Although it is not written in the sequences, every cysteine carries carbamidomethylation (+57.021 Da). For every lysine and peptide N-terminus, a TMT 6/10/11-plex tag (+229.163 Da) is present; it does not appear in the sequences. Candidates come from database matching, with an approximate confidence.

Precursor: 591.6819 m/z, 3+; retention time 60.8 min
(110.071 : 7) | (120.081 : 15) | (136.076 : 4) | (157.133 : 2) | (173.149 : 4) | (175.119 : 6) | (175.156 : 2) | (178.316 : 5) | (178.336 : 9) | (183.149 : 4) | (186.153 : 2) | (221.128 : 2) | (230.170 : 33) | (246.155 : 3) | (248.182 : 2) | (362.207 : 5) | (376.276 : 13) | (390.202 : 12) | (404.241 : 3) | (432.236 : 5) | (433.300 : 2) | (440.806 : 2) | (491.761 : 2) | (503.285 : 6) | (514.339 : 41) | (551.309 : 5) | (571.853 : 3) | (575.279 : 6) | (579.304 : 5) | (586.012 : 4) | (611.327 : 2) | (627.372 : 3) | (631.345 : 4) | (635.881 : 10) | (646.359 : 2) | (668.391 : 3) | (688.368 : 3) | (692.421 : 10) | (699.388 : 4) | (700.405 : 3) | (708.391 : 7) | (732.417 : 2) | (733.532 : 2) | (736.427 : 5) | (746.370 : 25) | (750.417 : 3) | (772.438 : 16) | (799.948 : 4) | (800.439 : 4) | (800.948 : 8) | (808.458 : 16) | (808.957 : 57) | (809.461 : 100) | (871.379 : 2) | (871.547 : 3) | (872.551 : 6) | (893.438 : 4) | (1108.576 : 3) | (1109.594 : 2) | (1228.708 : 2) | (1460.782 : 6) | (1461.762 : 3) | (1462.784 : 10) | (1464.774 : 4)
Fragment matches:
376.276 → y1 +K
733.532 → y2 +K
440.806 → y3²⁺ +F
514.339 → y4²⁺ +F
571.853 → y5²⁺ +D
635.881 → y6²⁺ +Q
692.421 → y7²⁺ +I
390.202 → b1 +C
503.285 → b2 +I
631.345 → b3 +Q
746.370 → b4 +D
893.438 → b5 +F
699.388 → b7²⁺ +FK
627.372 → y6-NH3²⁺
362.207 → a1
586.012 → p-NH3³⁺
120.081 → Imm-F
230.170 → tag ion
Ranking: {"CIQDFFKK": "secure"}
Mods: only the fixed ones | Calculated mass: 1772.0263 Da | Precursor mass error: -1.4 ppm | Cleavages seen: 7 of 7 | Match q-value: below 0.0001 | Species: Homo sapiens | Order not fixed by the main ion series: none

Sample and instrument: The analysed material came from Homo sapiens. Recorded for this sample: material: cultured cells. Digestion of the proteins employed trypsin. The instrument was Orbitrap Fusion Lumos, and the fragmentation method was HCD.